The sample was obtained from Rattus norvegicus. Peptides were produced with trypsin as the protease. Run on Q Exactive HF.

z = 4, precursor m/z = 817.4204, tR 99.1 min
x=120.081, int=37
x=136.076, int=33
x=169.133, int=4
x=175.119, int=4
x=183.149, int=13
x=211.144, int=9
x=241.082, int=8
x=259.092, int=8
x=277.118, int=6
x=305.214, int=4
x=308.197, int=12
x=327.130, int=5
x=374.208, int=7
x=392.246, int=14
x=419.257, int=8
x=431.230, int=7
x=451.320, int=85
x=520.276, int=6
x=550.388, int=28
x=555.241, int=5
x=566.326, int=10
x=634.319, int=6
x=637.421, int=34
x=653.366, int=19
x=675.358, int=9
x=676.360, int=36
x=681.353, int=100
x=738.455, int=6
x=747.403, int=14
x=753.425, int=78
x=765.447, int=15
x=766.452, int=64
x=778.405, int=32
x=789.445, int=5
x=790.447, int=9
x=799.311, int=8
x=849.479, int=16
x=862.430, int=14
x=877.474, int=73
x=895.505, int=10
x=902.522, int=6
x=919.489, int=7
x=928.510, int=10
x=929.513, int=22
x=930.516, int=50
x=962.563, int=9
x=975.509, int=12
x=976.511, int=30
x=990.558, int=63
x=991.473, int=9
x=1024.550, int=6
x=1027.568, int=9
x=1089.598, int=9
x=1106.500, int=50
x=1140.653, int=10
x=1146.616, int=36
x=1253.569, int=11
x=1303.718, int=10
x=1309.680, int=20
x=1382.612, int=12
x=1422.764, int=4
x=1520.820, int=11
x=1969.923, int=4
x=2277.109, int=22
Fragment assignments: 120.081: imm. F | 183.149: internal-LP-CO | 211.144: internal-LP | 241.082: internal-EE-H2O | 259.092: internal-EE | 277.118: internal-FE | 305.214: tag ion | 308.197: internal-LPP | 327.130: internal-PDN | 419.257: b(1) | 451.320: y(1) | 520.276: internal-PPLPD | 550.388: y(2) | 555.241: internal-PDNID | 566.326: b(2) | 634.319: internal-PPLPDN | 637.421: y(3) | 681.353: b(3) | 778.405: b(4) | 849.479: a(5) | 877.474: b(5) | 895.505: y(5) | 962.563: a(6) | 990.558: b(6) | 1024.550: y(6) | 1969.923: y(14) | 2277.109: y(17)
Match: (tmtpro)-NFDPVLPPLPDNIDEDFEEESVK(tmtpro) (0.99)
Molecular formula: C135[13C]14H226N28[15N]4O49 | Theoretical neutral mass: 3265.6528 Da | Precursor error: -0.1 ppm | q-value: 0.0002 | Taxon: Rattus norvegicus | Residues the ladder does not order: P7-L9, P10-F17